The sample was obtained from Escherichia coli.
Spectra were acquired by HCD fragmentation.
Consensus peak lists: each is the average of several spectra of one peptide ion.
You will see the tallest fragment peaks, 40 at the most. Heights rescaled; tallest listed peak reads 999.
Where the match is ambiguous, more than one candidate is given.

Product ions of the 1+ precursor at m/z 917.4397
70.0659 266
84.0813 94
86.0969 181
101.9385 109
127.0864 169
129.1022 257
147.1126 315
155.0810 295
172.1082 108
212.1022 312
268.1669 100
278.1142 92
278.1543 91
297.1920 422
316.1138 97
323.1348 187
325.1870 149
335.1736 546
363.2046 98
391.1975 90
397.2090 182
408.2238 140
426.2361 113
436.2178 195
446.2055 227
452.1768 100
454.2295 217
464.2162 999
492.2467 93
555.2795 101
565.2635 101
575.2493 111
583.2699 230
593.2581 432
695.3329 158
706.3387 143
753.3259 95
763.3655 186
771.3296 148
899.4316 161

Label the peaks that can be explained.
147.1126	y1 +K
278.1543	y2 +M
335.1736	y3 +G
464.2162	y4 +E
593.2581	y5 +E
706.3387	y6 +L
763.3655	y7 +G
155.0810	b2 +GP
212.1022	b3 +G
325.1870	b4 +L
454.2295	b5 +E
583.2699	b6 +E
771.3296	b8 +GM
129.1022	y1-H2O
446.2055	y4-H2O
575.2493	y5-H2O
436.2178	b5-H2O
565.2635	b6-H2O
753.3259	b8-H2O
127.0864	a2
297.1920	a4
426.2361	a5
555.2795	a6
899.4316	p-H2O
268.1669	PGL internal
316.1138	EEG internal
397.2090	PGLE internal
70.0659	imm P
84.0813	imm K-NH3
86.0969	imm L/I

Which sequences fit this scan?
GPGLEEGMK
Chance of being right: 0.99

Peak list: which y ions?
y1, y2, y3, y4, y5, y6 and y7.

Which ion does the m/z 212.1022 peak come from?
The identity of the m/z 212.1022 peak is b3: the first 3 residues (GPG), charge 1+.